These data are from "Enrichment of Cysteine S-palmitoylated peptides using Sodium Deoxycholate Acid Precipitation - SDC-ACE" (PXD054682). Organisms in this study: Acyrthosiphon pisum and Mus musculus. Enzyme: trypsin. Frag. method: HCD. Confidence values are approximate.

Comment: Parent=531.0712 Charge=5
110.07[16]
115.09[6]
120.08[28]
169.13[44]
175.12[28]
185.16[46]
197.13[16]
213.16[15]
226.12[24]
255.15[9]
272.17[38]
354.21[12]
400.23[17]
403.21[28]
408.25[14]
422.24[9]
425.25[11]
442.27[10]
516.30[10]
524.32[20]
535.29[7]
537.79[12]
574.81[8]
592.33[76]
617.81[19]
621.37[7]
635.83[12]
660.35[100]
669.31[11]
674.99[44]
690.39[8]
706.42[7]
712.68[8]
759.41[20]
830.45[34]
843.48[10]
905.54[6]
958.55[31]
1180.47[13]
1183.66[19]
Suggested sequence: IC(cam)K(tmtpro)HPESNFC(cam)SRSDLLMPR
How sure: 99%
Alternatives: -
Modified residues: carbamidomethylation on C2, a TMTpro tag on K3 and carbamidomethylation on C10
Formula: C106[13C]7H184N32[15N]2O33S3
Calculated monoisotopic mass: 2650.3103 Da
Error: +3.5 ppm
Bonds covered: 11 of 18
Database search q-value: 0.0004
Taxon: Mus musculus
Order taken from the database: I1-K3, P5-E6, S7-N8, S11-D14
Matched peaks: [(674.99, "b14(3+)"), (272.17, "y2"), (403.21, "y3"), (175.12, "y1"), (120.08, "imm F"), (617.81, "y10(2+)"), (110.07, "imm H"), (537.79, "y9(2+)"), (635.83, "b8(2+)"), (843.48, "b4"), (516.30, "y4"), (255.15, "y2-17"), (422.24, "b4(2+)"), (712.68, "b15(3+)"), (706.42, "b3"), (535.29, "b6(2+)")]